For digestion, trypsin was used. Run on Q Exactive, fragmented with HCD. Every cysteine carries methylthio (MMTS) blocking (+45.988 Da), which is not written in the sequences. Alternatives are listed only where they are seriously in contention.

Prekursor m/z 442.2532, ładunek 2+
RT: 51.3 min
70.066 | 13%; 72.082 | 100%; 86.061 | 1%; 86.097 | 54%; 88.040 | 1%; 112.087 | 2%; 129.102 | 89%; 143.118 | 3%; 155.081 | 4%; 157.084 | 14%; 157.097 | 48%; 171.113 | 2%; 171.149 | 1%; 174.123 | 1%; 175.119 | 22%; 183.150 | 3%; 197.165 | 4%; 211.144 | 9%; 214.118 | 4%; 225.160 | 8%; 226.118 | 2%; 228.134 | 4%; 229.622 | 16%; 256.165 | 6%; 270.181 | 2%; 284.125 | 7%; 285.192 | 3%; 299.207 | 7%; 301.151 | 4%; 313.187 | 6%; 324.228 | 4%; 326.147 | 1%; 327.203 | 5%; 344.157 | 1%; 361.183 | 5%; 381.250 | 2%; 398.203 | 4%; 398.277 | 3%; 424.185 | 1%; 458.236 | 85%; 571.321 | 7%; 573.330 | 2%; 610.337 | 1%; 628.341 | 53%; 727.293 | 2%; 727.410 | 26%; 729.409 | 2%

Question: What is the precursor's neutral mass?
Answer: 882.492 Da, the result of (m/z minus 1.00728) times 2.

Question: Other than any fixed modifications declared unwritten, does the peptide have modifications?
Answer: Reportable modification: yes; deamidation on Q8.

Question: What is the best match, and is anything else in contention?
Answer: {"GVVGLPGQ(+0.98)R": "firm"}

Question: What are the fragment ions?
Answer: 70.07 [Imm-P] | 72.08 [Imm-V] | 86.10 [Imm-L/I] | 112.09 [Imm-R-17] | 129.10 [a2] | 143.12 [GL-28 internal] | 155.08 [PG internal] | 157.10 [b2] | 171.11 [GL internal] | 175.12 [y1] | 183.15 [LP-28 internal] | 211.14 [LP internal] | 229.62 [y4^2] | 256.17 [b3] | 270.18 [VGL internal] | 284.13 [PGQ(+0.98) internal] | 285.19 [a4] | 313.19 [b4] | 344.16 [y3-17] | 361.18 [y3] | 458.24 [y4] | 571.32 [y5] | 628.34 [y6] | 727.41 [y7]

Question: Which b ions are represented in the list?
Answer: b2, b3 and b4.

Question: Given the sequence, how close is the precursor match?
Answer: Using the theoretical m/z of 442.2534, one obtains an error of -0.5 ppm.

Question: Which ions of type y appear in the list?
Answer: y1, y3, y4, y5, y6 and y7.